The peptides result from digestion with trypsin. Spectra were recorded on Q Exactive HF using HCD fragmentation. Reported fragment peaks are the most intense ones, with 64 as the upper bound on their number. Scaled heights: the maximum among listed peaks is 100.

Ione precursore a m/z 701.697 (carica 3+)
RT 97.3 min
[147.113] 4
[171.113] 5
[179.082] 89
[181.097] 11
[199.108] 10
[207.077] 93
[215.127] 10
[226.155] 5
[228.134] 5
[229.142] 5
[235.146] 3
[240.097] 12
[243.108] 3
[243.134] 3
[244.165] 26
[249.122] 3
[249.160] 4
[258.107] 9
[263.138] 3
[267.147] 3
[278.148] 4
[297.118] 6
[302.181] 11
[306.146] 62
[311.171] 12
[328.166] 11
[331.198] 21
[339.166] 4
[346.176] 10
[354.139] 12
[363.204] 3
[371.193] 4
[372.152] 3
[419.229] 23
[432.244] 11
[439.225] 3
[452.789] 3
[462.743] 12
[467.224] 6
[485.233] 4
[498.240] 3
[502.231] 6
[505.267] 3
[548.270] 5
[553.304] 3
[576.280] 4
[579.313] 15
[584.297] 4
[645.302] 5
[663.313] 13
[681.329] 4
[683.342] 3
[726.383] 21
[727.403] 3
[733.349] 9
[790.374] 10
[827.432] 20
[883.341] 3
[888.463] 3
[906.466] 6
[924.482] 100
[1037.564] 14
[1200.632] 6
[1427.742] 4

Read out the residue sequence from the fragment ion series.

A precursor at m/z 701.697 with charge 3+ means a neutral mass of 2102.069 Da.

y fragments, read from the C-terminus, starting with one water and one proton (19.018):
y1 147.113: +128.095 = K
y2 244.165: +97.052 = P
y3 331.198: +87.033 = S
y4 432.244: +101.046 = T
y5 579.313: +147.069 = F
y6 726.383: +147.070 = F
y7 827.432: +101.049 = T
y8 924.482: +97.050 = P
y9 1037.564: +113.082 = L/I
y10 1200.632: +163.068 = Y
y 1427.742: +227.110 = possibly L/I + N, or Q + V (order not shown)
Going from the last y ion to the whole peptide (MH+): 675.33 = an unassigned stretch

b ladder from the N-terminus, baseline proton = 1.007:
b1 207.077: +206.070 = Y with the terminal +43.01
b2 306.146: +99.069 = V
b3 419.229: +113.083 = L/I
b4 548.270: +129.041 = E
b6 733.349: +185.079 = possibly A + N, or G + Q (order not shown)
b7 790.374: +57.025 = G

From b 548.270, y 1427.742 and the neutral mass: 128.07 = Q
From b 733.349, y 1427.742 and the neutral mass: 57.01 = G
From b 790.374, y 1200.632 and the neutral mass: 113.08 = L/I

Peptide matched to the spectrum: (carb)-YVIEQGGLYLPTFFTSPK, computed mass 2102.072 Da. Telling L from I takes more than these masses.

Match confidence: strong
Interpreted peaks: 147.113 y1, 171.113 GL internal, 179.082 a1, 181.097 PT-H2O internal, 199.108 PT internal, 207.077 b1, 226.155 y2-H2O, 228.134 GGL internal, 240.097 EQ-H2O internal, 243.108 QGG internal, 243.134 IE internal, 244.165 y2, 249.122 TF internal, 258.107 EQ internal, 278.148 a2, 306.146 b2, 328.166 PTF-H2O internal, 331.198 y3, 346.176 PTF internal, 371.193 IEQ internal, 372.152 EQGG internal, 419.229 b3, 432.244 y4, 462.743 y8²⁺, 548.270 b4, 579.313 y5, 681.329 PTFFTS internal, 726.383 y6, 733.349 b6, 790.374 b7, 827.432 y7, 906.466 y8-H2O, 924.482 y8, 1037.564 y9, 1200.632 y10, 1427.742 y13